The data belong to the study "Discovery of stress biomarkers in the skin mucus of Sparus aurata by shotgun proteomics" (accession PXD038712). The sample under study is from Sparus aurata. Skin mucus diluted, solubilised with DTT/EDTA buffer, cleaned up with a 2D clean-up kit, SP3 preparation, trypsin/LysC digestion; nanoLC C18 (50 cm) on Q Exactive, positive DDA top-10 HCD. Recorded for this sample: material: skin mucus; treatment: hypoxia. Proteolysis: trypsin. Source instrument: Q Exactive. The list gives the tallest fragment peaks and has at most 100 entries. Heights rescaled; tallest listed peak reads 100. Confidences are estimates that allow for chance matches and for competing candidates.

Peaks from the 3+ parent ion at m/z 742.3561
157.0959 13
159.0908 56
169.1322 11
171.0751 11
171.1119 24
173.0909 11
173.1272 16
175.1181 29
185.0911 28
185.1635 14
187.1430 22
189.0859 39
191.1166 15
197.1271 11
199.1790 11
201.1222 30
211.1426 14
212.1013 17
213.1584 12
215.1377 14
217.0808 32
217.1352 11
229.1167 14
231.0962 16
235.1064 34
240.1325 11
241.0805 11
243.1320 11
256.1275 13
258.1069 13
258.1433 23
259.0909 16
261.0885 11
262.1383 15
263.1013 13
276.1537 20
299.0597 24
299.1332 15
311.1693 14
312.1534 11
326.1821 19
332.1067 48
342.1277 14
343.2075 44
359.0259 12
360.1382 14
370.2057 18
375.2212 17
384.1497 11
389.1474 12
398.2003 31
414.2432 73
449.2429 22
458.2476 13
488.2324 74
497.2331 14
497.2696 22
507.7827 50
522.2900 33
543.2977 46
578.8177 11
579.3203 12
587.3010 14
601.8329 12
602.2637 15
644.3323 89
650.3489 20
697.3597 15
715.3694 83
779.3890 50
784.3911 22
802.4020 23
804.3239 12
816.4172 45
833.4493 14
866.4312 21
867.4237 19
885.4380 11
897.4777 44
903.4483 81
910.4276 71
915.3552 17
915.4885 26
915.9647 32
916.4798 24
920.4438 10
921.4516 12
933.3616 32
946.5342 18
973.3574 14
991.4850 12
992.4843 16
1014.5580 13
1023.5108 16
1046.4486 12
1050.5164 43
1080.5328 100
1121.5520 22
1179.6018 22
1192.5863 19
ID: SEDITEEELVGLMEQFVEK
Confidence in the match: 99%
Other candidates: nothing close
Molecular formula: C96H153N21O37S
Theoretical neutral mass: 2224.0457 Da
Matched intensity: 25%
Bond coverage: 13 of 18
Order not fixed by the main ion series: S1-E2, I4-E7, E18-K19
Peaks accounted for: 276.1537: y2+ | 375.2212: y3+ | 522.2900: y4+ | 650.3489: y5+ | 779.3890: y6+ | 910.4276: y7+ | 1023.5108: y8+ | 1080.5328: y9+ | 1179.6018: y10+ | 217.0808: b2+ | 332.1067: b3+ | 804.3239: b7+ | 933.3616: b8+ | 1046.4486: b9+ | 258.1433: y2-H2O+ | 915.3552: b8-H2O+ | 189.0859: a2+ | 342.1277: int. TEE-H2O | 360.1382: int. TEE | 389.1474: int. MEQ